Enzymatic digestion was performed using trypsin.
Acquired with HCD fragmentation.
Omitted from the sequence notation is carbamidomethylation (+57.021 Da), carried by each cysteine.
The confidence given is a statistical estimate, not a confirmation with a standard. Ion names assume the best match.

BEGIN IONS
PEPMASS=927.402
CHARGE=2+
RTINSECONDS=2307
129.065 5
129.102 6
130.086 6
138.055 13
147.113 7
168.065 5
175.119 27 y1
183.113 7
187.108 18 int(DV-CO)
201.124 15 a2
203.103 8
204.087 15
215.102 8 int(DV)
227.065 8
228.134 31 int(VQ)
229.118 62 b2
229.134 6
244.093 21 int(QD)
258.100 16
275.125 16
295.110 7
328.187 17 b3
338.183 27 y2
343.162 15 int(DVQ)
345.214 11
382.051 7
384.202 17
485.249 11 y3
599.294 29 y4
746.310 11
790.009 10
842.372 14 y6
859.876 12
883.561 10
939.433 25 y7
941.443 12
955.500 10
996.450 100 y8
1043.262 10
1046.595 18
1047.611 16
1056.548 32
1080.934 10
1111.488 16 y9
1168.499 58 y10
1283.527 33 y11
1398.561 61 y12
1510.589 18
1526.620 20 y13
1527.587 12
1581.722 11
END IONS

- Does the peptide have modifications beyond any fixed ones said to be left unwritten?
  No, there is none to report.

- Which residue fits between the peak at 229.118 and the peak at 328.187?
  The spacing of 99.069 matches valine (V), whose residue mass is 99.068.

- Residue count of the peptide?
  Residue count: 16.

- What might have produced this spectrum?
  IDVQDDGDGPNENFYR (99%)

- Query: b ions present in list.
  b2 and b3.

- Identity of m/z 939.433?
  For m/z 939.433, the assignment is y7: the last 7 residues (PNENFYR), charge 1+.